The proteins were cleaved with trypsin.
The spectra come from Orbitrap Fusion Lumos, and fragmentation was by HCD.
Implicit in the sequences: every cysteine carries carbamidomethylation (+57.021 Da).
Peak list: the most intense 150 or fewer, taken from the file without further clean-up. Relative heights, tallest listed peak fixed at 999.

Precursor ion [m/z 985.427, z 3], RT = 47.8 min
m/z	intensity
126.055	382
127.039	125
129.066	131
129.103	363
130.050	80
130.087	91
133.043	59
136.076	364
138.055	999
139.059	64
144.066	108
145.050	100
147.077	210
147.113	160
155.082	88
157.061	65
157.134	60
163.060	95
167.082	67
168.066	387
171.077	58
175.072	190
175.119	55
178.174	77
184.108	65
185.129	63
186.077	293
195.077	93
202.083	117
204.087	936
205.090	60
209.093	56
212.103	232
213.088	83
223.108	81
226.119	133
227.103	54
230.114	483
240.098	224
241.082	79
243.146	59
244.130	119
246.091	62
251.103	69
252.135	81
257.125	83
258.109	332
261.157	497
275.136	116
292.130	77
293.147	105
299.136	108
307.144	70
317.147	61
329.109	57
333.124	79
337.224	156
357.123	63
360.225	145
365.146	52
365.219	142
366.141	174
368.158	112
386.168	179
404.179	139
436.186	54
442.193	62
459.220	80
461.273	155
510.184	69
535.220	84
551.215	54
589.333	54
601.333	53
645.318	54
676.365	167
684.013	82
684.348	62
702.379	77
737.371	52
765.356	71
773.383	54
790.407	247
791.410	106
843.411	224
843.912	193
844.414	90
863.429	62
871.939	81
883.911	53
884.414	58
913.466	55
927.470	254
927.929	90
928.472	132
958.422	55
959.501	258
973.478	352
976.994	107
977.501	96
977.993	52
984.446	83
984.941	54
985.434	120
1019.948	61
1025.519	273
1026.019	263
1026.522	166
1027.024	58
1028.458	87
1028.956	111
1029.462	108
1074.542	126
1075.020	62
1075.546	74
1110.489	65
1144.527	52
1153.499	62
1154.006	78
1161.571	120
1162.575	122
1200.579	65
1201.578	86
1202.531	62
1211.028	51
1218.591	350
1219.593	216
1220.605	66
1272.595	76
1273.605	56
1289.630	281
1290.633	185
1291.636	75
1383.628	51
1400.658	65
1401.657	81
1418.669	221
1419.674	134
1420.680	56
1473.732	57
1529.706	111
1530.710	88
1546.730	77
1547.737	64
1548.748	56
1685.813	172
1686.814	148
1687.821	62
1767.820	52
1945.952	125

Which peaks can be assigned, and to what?
147.11 y1; 261.16 y2; 360.23 y3; 461.27 y4; 589.33 y5; 676.37 y6; 790.41 y7; 927.47 y8; 1074.54 y9; 1161.57 y10; 1218.59 y11; 1289.63 y12; 645.32 y12²⁺; 1418.67 y13; 1546.73 y14; 883.91 y16²⁺; 1028.46 y19²⁺; 1153.50 y21²⁺; 175.07 b2; 404.18 b4; 535.22 b5; 129.10 y1-H2O; 130.09 y1-NH3; 243.15 y2-H2O; 244.13 y2-NH3; 773.38 y7-NH3; 1200.58 y11-H2O; 1272.60 y12-NH3; 1400.66 y13-H2O; 1529.71 y14-NH3; 765.36 y14-NH3²⁺; 1019.95 y19-NH3²⁺; 157.06 b2-H2O; 258.11 b3-H2O; 386.17 b4-H2O; 147.08 a2; 292.13 int(GSF); 299.14 int(STQ-H2O); 317.15 int(STQ); 333.12 int(MNS); 365.15 int(NSY); 436.19 int(SGYQ); 136.08 Imm-Y; 791.41 y7 isotope; 884.41 y16²⁺ isotope; 928.47 y8 isotope; 1028.96 y19²⁺ isotope; 1029.46 y19²⁺ 2nd isotope; 1075.55 y9 isotope; 1154.01 y21²⁺ isotope; 1162.58 y10 isotope; 1201.58 y11-H2O isotope; 1219.59 y11 isotope; 1220.61 y11 2nd isotope; 1273.61 y12-NH3 isotope; 1290.63 y12 isotope; 1291.64 y12 2nd isotope; 1401.66 y13-H2O isotope; 1419.67 y13 isotope; 1420.68 y13 2nd isotope; 1530.71 y14-NH3 isotope; 1547.74 y14 isotope; 1548.75 y14 2nd isotope

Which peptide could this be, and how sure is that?
SSTQMNSYSDSGYQEAGSFHNSQTVNK, probability 0.99

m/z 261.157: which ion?
That peak, m/z 261.157, is y2: the last 2 residues (NK), charge 1+.